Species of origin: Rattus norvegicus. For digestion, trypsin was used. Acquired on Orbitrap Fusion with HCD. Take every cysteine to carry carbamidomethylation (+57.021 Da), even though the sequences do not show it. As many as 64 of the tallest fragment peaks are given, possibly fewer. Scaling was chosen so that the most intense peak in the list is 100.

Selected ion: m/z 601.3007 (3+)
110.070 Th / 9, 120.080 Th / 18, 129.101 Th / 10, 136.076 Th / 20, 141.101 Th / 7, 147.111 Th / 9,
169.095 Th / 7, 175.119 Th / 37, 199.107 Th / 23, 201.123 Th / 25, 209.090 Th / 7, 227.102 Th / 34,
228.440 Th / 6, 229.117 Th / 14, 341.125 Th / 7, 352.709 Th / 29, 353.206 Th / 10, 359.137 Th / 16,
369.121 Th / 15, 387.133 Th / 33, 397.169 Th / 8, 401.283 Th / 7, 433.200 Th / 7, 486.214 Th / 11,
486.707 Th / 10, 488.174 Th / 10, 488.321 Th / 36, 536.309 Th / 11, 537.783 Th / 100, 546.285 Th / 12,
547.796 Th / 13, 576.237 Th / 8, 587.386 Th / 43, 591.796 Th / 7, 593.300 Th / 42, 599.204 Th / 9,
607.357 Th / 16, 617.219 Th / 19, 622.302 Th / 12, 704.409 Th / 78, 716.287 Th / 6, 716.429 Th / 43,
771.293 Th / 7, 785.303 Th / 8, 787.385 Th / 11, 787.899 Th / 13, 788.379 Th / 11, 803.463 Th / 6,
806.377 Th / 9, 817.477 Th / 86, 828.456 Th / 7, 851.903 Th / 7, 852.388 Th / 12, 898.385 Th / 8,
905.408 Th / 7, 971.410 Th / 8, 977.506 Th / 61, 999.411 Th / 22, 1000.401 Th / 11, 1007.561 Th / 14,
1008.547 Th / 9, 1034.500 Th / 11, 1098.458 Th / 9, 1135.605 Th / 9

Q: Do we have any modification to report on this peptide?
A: No modifications to list.

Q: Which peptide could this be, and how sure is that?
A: VEADDHQGFVPAVYVR, 99%

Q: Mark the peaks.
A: y1 = 175.119, y4 = 536.309, y5 = 607.357, y6 = 704.409, y6++ = 352.709, y7 = 803.463, y9 = 1007.561, y10 = 1135.605, y14++ = 787.385, y15++ = 851.903, b2 = 229.117, b9 = 999.411, b10 = 1098.458, b4-H2O = 397.169, a2 = 201.123, a9 = 971.410, H immonium = 110.070, F immonium = 120.080, Y immonium = 136.076

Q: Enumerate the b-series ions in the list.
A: b2, b9 and b10.

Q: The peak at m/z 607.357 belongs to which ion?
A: m/z 607.357: y5, the last 5 residues (AVYVR), charge 1+.

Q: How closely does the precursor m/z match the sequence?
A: Theory gives m/z 601.3004; the error is then +0.4 ppm.